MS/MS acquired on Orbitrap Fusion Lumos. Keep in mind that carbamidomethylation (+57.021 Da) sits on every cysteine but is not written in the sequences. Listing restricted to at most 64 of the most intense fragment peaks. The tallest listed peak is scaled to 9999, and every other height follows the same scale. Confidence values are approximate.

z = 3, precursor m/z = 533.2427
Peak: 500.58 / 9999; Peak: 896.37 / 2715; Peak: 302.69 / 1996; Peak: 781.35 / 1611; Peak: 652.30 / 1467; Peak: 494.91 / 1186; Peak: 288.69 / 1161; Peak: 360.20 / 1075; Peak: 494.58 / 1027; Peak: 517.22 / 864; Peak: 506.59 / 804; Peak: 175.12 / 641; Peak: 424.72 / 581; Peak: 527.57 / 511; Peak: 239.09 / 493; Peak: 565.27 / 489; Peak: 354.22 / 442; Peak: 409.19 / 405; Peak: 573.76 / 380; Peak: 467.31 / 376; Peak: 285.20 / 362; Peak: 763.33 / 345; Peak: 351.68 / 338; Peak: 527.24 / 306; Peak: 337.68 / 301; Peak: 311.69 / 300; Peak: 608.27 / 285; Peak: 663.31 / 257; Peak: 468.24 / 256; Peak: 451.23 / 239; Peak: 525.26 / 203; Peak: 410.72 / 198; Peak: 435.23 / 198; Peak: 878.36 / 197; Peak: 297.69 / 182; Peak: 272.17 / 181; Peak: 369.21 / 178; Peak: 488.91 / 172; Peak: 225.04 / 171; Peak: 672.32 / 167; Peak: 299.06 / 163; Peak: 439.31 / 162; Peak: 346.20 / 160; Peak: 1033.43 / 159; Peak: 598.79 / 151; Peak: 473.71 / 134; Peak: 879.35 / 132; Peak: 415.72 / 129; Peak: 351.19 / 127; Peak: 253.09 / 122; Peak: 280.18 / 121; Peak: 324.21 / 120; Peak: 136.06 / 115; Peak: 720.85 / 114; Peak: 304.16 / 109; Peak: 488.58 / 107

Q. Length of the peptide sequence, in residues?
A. It has 12 residues.

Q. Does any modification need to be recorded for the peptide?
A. Yes; phosphorylation on S3.

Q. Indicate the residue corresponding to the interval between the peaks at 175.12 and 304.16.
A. Gap 129.04: glutamate (E), residue mass 129.04.

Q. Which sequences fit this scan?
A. RKS(+79.97)IHDESNFER (firm, 99%)

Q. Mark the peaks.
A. y1 (175.12) | int(HD) (253.09) | b2 (285.20) | b5-H3PO4^2+ (302.69) | y2 (304.16) | b5^2+ (351.68) | b3-H3PO4 (354.22) | b6-H3PO4^2+ (360.20) | b6^2+ (409.19) | b7-H3PO4^2+ (424.72) | y3 (451.23) | b4-H3PO4 (467.31) | b8-H3PO4^2+ (468.24) | b7^2+ (473.71) | parent-H3PO4^3+ (500.58) | b9-H3PO4^2+ (525.26) | parent-H2O^3+ (527.24) | parent-NH3^3+ (527.57) | y9^2+ (573.76) | b10-H3PO4^2+ (598.79) | y10-H3PO4^2+ (608.27) | y5 (652.30) | b11-H3PO4^2+ (663.31) | y11-H3PO4^2+ (672.32) | y6-H2O (763.33) | y6 (781.35) | y7-H2O (878.36) | y7-NH3 (879.35) | y7 (896.37)